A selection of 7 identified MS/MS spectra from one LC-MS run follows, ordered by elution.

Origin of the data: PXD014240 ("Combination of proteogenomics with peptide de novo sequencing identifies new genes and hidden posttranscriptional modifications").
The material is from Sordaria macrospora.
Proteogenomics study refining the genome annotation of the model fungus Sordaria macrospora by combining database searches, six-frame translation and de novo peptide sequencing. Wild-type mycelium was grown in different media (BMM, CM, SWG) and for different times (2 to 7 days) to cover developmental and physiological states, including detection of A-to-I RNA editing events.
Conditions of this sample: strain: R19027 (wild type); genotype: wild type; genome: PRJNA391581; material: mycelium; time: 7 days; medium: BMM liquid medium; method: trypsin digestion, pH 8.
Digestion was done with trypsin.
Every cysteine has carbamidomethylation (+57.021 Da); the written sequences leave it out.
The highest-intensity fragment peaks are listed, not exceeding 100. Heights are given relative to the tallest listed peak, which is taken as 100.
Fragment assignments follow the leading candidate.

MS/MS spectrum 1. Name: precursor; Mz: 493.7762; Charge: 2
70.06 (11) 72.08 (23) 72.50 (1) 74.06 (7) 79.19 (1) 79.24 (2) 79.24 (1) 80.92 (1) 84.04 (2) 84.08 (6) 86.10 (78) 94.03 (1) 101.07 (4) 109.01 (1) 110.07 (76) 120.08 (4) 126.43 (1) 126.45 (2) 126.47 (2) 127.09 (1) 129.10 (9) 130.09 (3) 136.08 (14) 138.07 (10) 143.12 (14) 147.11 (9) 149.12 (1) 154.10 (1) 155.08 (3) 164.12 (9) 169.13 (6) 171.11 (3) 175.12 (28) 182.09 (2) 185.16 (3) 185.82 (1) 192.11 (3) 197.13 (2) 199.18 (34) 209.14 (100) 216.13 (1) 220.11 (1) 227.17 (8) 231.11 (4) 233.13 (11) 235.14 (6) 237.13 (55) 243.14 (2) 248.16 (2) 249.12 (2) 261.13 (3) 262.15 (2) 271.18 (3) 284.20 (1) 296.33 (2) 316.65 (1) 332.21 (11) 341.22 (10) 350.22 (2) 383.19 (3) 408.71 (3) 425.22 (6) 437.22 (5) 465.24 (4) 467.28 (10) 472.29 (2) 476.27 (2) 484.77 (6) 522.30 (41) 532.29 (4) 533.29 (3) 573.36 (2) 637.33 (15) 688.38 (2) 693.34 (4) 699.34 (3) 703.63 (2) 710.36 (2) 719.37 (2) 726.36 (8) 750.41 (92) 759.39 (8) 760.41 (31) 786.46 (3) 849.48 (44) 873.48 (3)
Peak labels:
209.14,a2
750.41,y6
86.10,Imm-L/I
110.07,Imm-H
237.13,b2
849.48,y7
522.30,y4
175.12,y1
72.08,Imm-V
637.33,y5
136.08,Imm-Y
233.13,b4^2
332.21,b3-H2O
484.77,precursor-H2O^2
465.24,b4
271.18,y2-NH3
699.34,b6
350.22,b3
Proposed peptides: {"HVLDYALR": "99%"}
Cleavages seen: 6 of 7 | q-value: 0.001 | Protein: GA4 desaturase (SMACR_08858, A0A8S8ZFC6) | Termini: one end was not made by the enzyme

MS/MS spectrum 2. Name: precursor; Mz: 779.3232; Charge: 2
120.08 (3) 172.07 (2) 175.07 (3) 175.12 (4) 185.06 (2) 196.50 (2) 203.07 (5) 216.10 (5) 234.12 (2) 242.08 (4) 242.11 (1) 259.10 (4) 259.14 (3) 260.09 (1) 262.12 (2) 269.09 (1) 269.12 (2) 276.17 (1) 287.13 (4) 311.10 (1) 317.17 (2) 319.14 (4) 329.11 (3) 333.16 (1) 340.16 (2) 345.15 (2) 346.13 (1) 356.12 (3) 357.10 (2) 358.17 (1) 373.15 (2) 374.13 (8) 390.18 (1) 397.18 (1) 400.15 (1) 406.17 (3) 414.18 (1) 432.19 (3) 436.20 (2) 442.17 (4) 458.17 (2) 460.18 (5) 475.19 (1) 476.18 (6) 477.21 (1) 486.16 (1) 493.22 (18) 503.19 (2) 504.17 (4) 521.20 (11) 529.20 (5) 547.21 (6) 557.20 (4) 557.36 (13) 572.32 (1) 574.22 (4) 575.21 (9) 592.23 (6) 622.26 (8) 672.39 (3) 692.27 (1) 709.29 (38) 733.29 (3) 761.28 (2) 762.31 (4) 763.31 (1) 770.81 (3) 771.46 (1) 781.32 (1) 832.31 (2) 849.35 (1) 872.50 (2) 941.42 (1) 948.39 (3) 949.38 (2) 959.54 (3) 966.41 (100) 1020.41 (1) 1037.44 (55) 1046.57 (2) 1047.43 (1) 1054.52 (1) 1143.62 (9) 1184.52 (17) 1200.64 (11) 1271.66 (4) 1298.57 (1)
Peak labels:
966.41,y8
1037.44,y9
709.29,y6
493.22,y4
1184.52,y10
521.20,b5
575.21,b6-NH3
374.13,b4
622.26,y5
592.23,b6
203.07,b2
175.12,y1
319.14,int GNF
259.10,int SGN
762.31,y7-H2O
574.22,b6-H2O
242.08,b3-H2O
120.08,Imm-F
175.07,a2
770.81,precursor-NH3^2
356.12,b4-H2O
259.14,y2-NH3
948.39,y8-H2O
406.17,int SGNF
503.19,b5-H2O
262.12,int NF
185.06,b2-H2O
761.28,b7-NH3
436.20,y3
345.15,int WAS
949.38,y8-NH3
234.12,int NF-CO
172.07,int GN
357.10,b4-NH3
763.31,y7-NH3
260.09,b3
475.19,y8-NH3^2
276.17,y2
333.16,int NFA
692.27,y6-NH3
390.18,int GNFA
849.35,b8
346.13,a4
Proposed peptides: {"DSGNFAWASEGCTR": "99%"}
Cleavages seen: 11 of 13 | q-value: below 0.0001 | Protein: 40S ribosomal protein S8 (SMACR_06264, A0A8S8ZEW7) | Termini: one end was not made by the enzyme

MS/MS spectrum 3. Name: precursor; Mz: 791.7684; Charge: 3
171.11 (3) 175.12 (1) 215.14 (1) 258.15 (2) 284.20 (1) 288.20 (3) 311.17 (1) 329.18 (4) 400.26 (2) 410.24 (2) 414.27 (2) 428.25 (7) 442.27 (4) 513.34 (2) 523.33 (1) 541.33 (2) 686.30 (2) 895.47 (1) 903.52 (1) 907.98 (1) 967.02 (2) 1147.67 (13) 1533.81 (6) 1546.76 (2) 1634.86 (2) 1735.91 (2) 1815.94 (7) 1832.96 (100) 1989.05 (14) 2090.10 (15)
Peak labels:
1832.96,y17
2090.10,y20
1989.05,y19
1147.67,y10
1815.94,y17-NH3
1533.81,y14
442.27,b5
288.20,y2
171.11,b2
541.33,b6
414.27,a5
1634.86,y15
258.15,int TGV
1735.91,y16
513.34,a6
175.12,y1
215.14,int IT
907.98,y17-H2O^2
903.52,y7-NH3
284.20,b3
523.33,b6-H2O
Proposed peptides: {"VAITGVPTTPSSN[Deamidated]GAVPLRHELR": "95%"}
Cleavages seen: 11 of 22 | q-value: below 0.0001 | Protein: tyrosinase (SMACR_01459, A0A8S8ZTB1)

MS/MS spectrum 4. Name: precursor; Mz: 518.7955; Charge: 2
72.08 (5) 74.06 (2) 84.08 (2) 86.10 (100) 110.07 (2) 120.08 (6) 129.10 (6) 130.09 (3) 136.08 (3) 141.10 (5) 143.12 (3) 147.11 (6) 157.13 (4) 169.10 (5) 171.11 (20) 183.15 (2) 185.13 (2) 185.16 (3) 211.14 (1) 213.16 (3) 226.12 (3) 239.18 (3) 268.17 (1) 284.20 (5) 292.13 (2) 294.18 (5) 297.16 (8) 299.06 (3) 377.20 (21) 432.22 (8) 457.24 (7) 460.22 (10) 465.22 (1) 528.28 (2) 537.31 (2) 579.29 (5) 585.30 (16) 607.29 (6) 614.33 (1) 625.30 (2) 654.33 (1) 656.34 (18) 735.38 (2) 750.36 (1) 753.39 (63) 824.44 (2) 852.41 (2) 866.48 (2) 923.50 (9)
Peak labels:
86.10,Imm-L/I
753.39,y7
377.20,y7^2
171.11,b2
656.34,y6
585.30,y5
460.22,int PAGAY
923.50,y9
297.16,int PAGA
457.24,y3
120.08,Imm-F
129.10,y1-H2O
607.29,int PAGAYF
147.11,y1
284.20,b3
294.18,y2
169.10,int PA
141.10,int PA-CO
226.12,int PAG
136.08,Imm-Y
130.09,y1-NH3
143.12,a2
84.08,Imm-K-NH3
292.13,int GAY
528.28,y4
183.15,int LP-CO
866.48,y8
268.17,int GLP
211.14,int LP
Proposed peptides: {"IGLPAGAYFK": "99%"}
Cleavages seen: 9 of 9 | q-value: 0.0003 | Protein: alcohol dehydrogenase (SMACR_02442, A0A8S8ZTK0) | Termini: one end was not made by the enzyme

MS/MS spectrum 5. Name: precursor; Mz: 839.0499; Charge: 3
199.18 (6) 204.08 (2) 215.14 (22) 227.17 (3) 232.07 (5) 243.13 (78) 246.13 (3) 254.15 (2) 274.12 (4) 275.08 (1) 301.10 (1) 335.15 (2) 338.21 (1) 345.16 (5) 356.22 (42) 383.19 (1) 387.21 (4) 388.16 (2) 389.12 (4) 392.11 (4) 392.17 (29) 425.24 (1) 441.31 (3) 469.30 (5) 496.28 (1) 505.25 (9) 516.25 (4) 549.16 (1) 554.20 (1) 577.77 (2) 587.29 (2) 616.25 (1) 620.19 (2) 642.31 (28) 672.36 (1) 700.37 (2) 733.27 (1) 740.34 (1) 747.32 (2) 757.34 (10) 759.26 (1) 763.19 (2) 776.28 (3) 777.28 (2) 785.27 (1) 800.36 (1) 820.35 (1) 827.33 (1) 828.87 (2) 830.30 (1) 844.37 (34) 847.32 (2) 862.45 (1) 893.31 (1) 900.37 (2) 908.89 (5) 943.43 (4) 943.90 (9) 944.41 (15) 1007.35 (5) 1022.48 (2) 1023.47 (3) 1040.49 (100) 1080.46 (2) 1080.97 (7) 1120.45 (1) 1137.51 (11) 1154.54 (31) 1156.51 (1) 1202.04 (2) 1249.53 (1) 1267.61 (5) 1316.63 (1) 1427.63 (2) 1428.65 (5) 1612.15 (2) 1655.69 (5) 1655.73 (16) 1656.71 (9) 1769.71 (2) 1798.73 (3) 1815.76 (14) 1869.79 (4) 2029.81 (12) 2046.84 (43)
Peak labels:
1040.49,y9
243.13,b2
2046.84,y18
356.22,b3
844.37,y7
1154.54,y10
392.17,y3
642.31,y5
215.14,a2
1655.73,y15
944.41,y17^2 isotope
1815.76,y16
2029.81,y18-NH3
1137.51,y10-NH3
757.34,y6
943.90,y17^2
505.25,y4
199.18,int LL-CO
1267.61,y11
345.16,int LCA
469.30,b4
232.07,int CA
1869.79,y17-NH3
274.12,int LC
943.43,y8
516.25,int ELLC
389.12,int CGGN
392.11,int CAC
387.21,int LLC
441.31,a4
1798.73,y16-NH3
1023.47,y9-NH3
246.13,int LC-CO
227.17,int LL
1427.63,y12
1022.48,y9-H2O
577.77,y10^2
335.15,y2
1080.46,y19^2
700.37,b6
388.16,int NCL
204.08,int CA-CO
338.21,b3-H2O
275.08,int NC
Proposed peptides: {"IELLCACGGNCLNPVSDHIGRC": "99%"}
Cleavages seen: 17 of 21 | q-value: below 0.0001 | Protein: Uncharacterized protein (SMACR_07978, A0A8S8ZTL5) | Termini: one end was not made by the enzyme

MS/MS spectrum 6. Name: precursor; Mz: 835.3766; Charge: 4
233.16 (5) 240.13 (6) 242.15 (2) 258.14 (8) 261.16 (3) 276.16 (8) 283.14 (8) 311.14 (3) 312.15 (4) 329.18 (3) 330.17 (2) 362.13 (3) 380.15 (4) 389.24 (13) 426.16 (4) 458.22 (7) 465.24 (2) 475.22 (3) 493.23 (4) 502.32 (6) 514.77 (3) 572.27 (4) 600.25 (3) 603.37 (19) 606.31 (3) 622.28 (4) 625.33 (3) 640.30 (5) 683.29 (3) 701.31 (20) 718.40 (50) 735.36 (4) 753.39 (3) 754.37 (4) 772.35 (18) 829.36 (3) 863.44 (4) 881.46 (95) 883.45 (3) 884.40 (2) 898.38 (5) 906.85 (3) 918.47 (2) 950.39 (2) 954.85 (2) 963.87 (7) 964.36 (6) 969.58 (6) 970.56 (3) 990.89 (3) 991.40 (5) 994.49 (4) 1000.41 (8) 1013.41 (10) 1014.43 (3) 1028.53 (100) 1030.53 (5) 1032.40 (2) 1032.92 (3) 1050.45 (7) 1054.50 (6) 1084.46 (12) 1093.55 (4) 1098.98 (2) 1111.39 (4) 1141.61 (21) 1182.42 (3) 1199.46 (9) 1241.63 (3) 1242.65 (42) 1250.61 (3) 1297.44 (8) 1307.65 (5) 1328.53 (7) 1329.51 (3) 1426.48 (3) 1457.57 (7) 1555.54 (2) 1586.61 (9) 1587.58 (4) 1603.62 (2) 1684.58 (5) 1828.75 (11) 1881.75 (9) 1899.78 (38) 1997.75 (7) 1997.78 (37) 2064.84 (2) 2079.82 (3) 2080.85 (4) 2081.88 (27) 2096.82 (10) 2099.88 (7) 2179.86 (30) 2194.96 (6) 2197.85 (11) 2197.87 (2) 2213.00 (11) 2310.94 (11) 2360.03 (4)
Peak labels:
1028.53,y8
881.46,y7
718.40,y6
1242.65,y10
1899.78,b19-H3PO4
2179.86,b21-H2O
1141.61,y9
701.31,b7
603.37,y5
772.35,b8
389.24,y3
1084.46,b12-H3PO4
2310.94,b22
1828.75,b18-H3PO4
2213.00,b22-H3PO4
1013.41,b11-H3PO4
2096.82,b20
1199.46,b13-H3PO4
1586.61,b16-H3PO4
1297.44,b13
276.16,y2
258.14,b2
283.14,int FY-CO
2099.88,b21-H3PO4
458.22,b4
1457.57,b15-H3PO4
1050.45,b21-H3PO4^2
963.87,b18^2
1997.75,b19
1328.53,b14-H3PO4
502.32,y4
240.13,b2-H2O
1684.58,b16
898.38,b10-H3PO4
493.23,int YDTL
380.15,int YDT
572.27,b6
2360.03,b23-H3PO4
426.16,int FYD
1111.39,b11
863.44,y7-H2O
312.15,b3-NH3
1182.42,b12
2079.82,b20-NH3
829.36,b9
600.25,b13-H3PO4^2
514.77,y8^2
990.89,b19-NH3^2
311.14,int FY
683.29,b7-H2O
906.85,b17^2
362.13,int YDT-H2O
1426.48,b14
261.16,int LF
329.18,b3
1555.54,b15
950.39,b19-H3PO4^2
330.17,int DTL
954.85,b18-H2O^2
2197.87,b21
Proposed peptides: {"KEAEGGEAGS[Phospho]DADEEEKNAVTLFYDTLIEK": "98%"}
Cleavages seen: 25 of 29 | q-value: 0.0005 | Protein: FACT complex subunit POB3 (SMACR_02295, A0A8S8ZKF7)

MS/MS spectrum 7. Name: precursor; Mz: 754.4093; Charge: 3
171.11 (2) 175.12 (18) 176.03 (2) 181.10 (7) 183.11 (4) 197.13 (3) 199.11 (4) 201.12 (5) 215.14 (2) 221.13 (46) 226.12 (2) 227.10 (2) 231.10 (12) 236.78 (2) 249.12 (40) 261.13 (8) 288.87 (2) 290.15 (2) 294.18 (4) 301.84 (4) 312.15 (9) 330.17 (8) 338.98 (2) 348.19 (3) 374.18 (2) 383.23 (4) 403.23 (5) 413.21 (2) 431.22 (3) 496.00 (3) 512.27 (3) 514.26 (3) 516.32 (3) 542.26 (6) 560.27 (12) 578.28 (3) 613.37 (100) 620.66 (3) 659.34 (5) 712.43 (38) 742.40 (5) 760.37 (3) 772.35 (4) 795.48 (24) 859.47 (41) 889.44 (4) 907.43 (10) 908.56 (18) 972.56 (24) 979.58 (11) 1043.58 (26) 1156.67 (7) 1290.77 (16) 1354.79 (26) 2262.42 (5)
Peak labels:
613.37,y5
221.13,a2
859.47,y7
249.12,b2
712.43,y6
1043.58,y9
1354.79,y12
972.56,y8
175.12,y1
1290.77,y12-CH4SO
560.27,b5-H2O
231.10,int TE
907.43,b8
312.15,int VTE-H2O
261.13,int LM[Oxidation]
330.17,int VTE
181.10,int PT-H2O
1156.67,y10
742.40,y13^2
403.23,y3
659.34,b6-H2O
201.12,int VT
889.44,b8-H2O
183.11,int VT-H2O
383.23,int PTLA
199.11,int PT
431.22,b4-H2O
516.32,y4
578.28,b5
760.37,b7-H2O
197.13,int VP
348.19,b3
290.15,y2
215.14,int TL
227.10,int EP
Proposed peptides: {"TFVTEVTEPTLALM[Oxidation]VPLLDR": "99%"}
Cleavages seen: 15 of 19 | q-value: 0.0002 | Protein: Elongation factor 3 (SMACR_03040, A0A8S8ZNZ7) | Termini: one end was not made by the enzyme